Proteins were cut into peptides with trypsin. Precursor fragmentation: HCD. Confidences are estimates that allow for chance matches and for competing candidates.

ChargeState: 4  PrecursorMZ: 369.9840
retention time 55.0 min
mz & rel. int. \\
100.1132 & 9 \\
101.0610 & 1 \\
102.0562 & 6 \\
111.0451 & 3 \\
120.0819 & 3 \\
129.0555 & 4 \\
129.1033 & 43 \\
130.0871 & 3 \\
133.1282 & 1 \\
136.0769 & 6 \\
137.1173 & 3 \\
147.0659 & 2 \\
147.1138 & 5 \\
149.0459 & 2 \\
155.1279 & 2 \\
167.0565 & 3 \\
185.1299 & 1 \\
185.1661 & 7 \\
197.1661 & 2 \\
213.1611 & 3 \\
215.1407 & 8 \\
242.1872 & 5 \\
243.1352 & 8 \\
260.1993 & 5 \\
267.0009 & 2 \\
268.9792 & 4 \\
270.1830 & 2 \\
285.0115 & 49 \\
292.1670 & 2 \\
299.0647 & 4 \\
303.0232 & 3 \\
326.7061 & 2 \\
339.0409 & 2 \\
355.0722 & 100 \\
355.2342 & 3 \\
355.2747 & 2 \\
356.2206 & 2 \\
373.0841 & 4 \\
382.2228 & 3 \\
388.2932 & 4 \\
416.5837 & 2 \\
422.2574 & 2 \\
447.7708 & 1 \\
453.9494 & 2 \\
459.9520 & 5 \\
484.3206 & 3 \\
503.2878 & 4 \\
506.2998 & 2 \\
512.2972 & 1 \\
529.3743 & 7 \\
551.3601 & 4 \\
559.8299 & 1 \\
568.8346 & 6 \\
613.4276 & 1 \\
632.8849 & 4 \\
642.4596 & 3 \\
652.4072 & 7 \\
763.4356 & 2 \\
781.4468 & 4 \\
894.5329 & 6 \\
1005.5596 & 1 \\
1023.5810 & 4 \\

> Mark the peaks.
147.1138 y1, 260.1993 y2, 388.2932 y3, 551.3601 y4, 652.4072 y5, 326.7061 y5^2, 781.4468 y6, 894.5329 y7, 447.7708 y7^2, 1023.5810 y8, 512.2972 y8^2, 568.8346 y9^2, 632.8849 y10^2, 422.2574 y10^3, 459.9520 y11^3, 213.1611 b2, 129.1033 y1-H2O, 130.0871 y1-NH3, 242.1872 y2-H2O, 763.4356 y6-H2O, 382.2228 y6-H2O^2, 1005.5596 y8-H2O, 503.2878 y8-H2O^2, 559.8299 y9-H2O^2, 185.1661 a2, 355.2747 int(LKI), 356.2206 int(IEL), 506.2998 int(TYKL), 102.0562 immonium E, 136.0769 immonium Y

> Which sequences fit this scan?
VLKIELETYKLK (near certain)

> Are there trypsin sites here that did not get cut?
2 missed: after K3 and K10.

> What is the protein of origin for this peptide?
Coiled-coil domain-containing protein 6 (CCDC6, Q16204), residues 72 to 83.

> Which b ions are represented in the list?
b2.